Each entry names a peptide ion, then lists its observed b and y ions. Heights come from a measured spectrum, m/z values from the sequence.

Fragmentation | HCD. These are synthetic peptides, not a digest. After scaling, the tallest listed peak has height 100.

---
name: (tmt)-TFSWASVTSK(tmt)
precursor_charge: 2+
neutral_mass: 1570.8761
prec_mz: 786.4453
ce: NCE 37
mzs: [1241.673,1196.615,1109.583,1094.604,1008.535,1007.572,909.467,822.435,821.493,751.398,750.456,663.424,621.340,565.318,564.355,478.286,463.308,376.276,331.218]
intensities: [29.0,6.0,20.0,41.0,37.0,35.0,66.0,68.0,85.0,58.0,90.0,35.0,5.0,91.0,100.0,61.0,64.0,56.0,88.0]
ion: ["y9+","b9+","b8+","y8+","b7+","y7+","b6+","b5+","y6+","b4+","y5+","y4+","y9++","b3+","y3+","b2+","y2+","y1+","b1+"]

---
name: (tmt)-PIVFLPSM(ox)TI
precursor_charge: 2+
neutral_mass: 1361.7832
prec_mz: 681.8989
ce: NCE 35
mzs: [1130.648,983.613,799.528,686.444,677.354,564.270,539.375,467.217,440.307,380.185,233.150,132.102]
intensities: [1.0,8.0,86.0,100.0,1.0,12.0,45.0,2.0,16.0,3.0,16.0,4.0]
ion: ["b8+","b7+","b5+","b4+","y6+","y5+","b3+","y4+","b2+","y3+","y2+","y1+"]

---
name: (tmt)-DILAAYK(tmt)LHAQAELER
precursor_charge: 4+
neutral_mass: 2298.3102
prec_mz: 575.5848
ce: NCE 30
mzs: [953.480,864.983,829.465,816.421,793.946,777.974,745.384,742.456,713.440,712.415,709.073,673.926,666.059,642.402,628.365,585.350,576.991,561.671,546.288,533.786,529.633,518.985,495.306,477.244,458.281,417.246,345.197,175.119]
intensities: [11.4,2.9,5.7,42.8,2.9,2.9,28.6,22.9,14.3,5.7,14.3,100.0,5.7,14.3,17.1,11.4,2.9,34.3,8.6,2.9,5.7,37.1,34.3,20.0,5.7,5.7,2.9,17.1]
ion: ["y8+","y13++","y12++","y7+","y11++","b10++","y6+","b9++","b5+","y10++","b15+++","b8++","b14+++","b4+","b13+++","b12+++","y13+++","b11+++","y4+","y9++","y11+++","b10+++","b9+++","y8++","b2+","y3+","b1+","y1+"]